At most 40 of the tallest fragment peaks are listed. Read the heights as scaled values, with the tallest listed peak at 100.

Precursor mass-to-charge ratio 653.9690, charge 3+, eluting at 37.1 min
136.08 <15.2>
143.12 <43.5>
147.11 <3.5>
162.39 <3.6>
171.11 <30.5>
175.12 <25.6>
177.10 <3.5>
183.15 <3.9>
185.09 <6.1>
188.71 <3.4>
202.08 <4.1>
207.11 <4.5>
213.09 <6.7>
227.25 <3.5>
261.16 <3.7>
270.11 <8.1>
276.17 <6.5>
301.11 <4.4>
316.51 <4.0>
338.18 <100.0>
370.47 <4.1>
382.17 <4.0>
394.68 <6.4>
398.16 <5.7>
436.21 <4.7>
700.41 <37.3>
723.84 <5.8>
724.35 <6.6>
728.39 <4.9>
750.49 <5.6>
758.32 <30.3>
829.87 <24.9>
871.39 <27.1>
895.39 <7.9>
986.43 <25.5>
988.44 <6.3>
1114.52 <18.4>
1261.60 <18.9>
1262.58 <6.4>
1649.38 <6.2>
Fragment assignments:
175.12 → y1 +R
338.18 → y2 +Y
758.32 → y6
871.39 → y7 +I
436.21 → y7(2+)
986.43 → y8 +D
1114.52 → y9 +K
1261.60 → y10 +F
723.84 → y12(2+) +GQ
829.87 → y14(2+) +PD
895.39 → y15(2+) +M
171.11 → b2 +AV
143.12 → a2
185.09 → int. PD-28
213.09 → int. PD
270.11 → int. PDG
276.17 → int. FK
301.11 → int. DGQ
398.16 → int. PDGQ
136.08 → imm(Y)
724.35 → y12(2+)+i
Possible peptides:
#1 AVMPDGQFKDISMSDYR (0.99)
Formula: C84H130N22O28S2
Theoretical neutral mass: 1958.8866 Da
Mass error: -0.7 ppm
Cleavages seen: 10 of 16
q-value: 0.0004
Protein match: thioredoxin-dependent peroxiredoxin (TDX, B5XAN1)
Species: Salmo salar
Observed mass: 1958.885 Da

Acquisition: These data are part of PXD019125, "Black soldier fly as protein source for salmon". Taxonomy: Salmo salar. Sample details: material: skin mucus; time: 7 weeks of feeding. Digestion was done with trypsin. Instrument: Q Exactive; fragmentation: HCD.